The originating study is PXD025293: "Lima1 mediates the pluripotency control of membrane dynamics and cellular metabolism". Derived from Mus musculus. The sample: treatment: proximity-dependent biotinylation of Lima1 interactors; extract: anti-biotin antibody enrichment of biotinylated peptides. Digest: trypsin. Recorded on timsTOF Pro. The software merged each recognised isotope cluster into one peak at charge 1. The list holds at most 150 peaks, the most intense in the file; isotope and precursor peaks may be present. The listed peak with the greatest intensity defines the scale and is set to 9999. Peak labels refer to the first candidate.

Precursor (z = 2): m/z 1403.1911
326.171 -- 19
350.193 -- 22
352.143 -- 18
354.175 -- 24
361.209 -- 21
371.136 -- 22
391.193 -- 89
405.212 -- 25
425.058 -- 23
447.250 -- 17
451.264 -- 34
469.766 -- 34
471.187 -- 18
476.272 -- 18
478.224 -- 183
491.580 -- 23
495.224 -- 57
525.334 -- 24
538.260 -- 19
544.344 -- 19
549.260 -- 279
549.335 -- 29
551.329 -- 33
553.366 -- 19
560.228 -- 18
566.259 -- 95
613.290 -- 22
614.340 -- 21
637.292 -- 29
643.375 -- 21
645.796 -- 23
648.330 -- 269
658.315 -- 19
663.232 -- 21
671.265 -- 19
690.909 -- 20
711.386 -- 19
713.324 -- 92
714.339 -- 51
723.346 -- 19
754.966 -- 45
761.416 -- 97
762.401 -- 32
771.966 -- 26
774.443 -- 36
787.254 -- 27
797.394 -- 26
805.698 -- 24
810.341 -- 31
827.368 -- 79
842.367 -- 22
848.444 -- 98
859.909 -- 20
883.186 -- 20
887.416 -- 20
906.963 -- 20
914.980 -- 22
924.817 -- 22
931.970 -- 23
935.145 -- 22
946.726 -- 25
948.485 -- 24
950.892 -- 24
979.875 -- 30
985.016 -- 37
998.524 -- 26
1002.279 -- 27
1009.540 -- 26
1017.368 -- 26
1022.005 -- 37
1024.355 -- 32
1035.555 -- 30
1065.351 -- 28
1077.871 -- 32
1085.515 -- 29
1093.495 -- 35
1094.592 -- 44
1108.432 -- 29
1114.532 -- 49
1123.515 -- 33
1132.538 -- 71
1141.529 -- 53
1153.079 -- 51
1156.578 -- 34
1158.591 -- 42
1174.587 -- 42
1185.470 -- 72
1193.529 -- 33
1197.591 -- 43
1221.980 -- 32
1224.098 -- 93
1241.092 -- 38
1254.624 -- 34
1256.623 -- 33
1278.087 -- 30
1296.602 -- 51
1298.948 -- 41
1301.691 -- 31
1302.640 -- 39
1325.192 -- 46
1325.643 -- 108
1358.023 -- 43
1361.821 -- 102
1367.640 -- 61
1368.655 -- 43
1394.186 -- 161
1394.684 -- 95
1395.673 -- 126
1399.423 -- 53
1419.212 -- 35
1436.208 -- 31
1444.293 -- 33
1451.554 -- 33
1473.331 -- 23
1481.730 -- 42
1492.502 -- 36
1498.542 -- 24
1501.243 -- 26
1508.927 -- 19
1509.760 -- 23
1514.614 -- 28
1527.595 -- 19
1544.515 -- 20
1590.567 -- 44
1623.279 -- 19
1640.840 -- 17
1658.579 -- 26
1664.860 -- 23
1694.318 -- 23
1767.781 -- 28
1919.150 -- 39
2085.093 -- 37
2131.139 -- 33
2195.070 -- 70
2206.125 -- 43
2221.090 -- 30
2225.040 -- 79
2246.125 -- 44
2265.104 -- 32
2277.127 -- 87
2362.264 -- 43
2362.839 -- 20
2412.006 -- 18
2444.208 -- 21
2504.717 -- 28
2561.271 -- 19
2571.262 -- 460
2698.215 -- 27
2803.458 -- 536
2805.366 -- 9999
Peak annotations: y3+ +DTR 391.193, y4+ +S 478.224, y5+ +A 549.260, y6+ +V 648.330, y7+ +I 761.416, y8+ +S 848.444, y12+ 1296.602, y13+ +A 1367.640, y16+ +LAI 1664.860, y25+ 2571.262, b4+ 495.224, b5+ +A 566.259, b6+ +F 713.324, b7+ +N 827.368, b11+ 1141.529, b12+ +L 1254.624, b13+ +A 1325.643, b15+ +IA 1509.760, b7-NH3+ 810.341, b11-H2O+ 1123.515, a5+ 538.260, prec-H2O++ 1394.186, prec+ 2805.366, y13+ M+1 1368.655, prec-H2O++ M+1 1394.684
Peptide: FSPYAFNGGTVLAIAGEDFSIVASDTR
Match confidence: uncertain
Not ruled out: -